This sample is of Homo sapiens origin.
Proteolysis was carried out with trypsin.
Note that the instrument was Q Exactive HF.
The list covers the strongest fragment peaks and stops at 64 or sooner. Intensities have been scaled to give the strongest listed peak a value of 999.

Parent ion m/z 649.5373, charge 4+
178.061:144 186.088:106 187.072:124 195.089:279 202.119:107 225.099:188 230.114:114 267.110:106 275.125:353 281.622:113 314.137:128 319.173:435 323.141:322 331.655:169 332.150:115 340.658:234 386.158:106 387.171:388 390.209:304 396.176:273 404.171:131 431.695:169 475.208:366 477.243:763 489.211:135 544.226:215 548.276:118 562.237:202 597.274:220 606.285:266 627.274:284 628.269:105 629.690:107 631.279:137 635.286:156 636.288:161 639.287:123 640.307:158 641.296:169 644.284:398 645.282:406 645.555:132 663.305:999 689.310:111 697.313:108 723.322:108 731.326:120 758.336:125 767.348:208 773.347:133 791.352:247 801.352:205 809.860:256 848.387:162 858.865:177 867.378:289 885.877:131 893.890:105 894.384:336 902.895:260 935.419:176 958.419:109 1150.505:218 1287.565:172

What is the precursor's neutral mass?
From (m/z − 1.00728) × 4 we get 2594.120 Da.

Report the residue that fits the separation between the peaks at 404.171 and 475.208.
Delta = 71.037; match: alanine (A) (residue mass 71.037).

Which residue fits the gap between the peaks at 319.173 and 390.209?
The match is alanine (A): gap 71.036, residue mass 71.037.

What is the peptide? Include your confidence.
HHEASTQADSSR(+0.98)HSQSGQGESAGSR
Confidence: 90%
Other possibilities: none close

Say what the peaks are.
GQ internal = 186.088, AD internal = 187.072, TQ-CO internal = 202.119, HS internal = 225.099, TQ internal = 230.114, HE internal = 267.110, b2 = 275.125, b5++ = 281.622, y3 = 319.173, b6-H2O++ = 323.141, b6++ = 332.150, b3-H2O = 386.158, b7-H2O++ = 387.171, y4 = 390.209, b7++ = 396.176, b3 = 404.171, b8++ = 431.695, b4 = 475.208, y5 = 477.243, b9++ = 489.211, b5-H2O = 544.226, b5 = 562.237, y6 = 606.285, y13-H2O++ = 635.286, y13++ = 644.284, prec-NH3++++ = 645.282, y7 = 663.305, b13++ = 723.322, y22+++ = 731.326, b7-H2O = 773.347, b7 = 791.352, y16-NH3++ = 801.352, y16++ = 809.860, y9 = 848.387, y17-NH3++ = 858.865, y17++ = 867.378, b17-H2O++ = 893.890, b17-NH3++ = 894.384, b17++ = 902.895, y10 = 935.419, y19-NH3++ = 958.419, y12 = 1150.505, y13 = 1287.565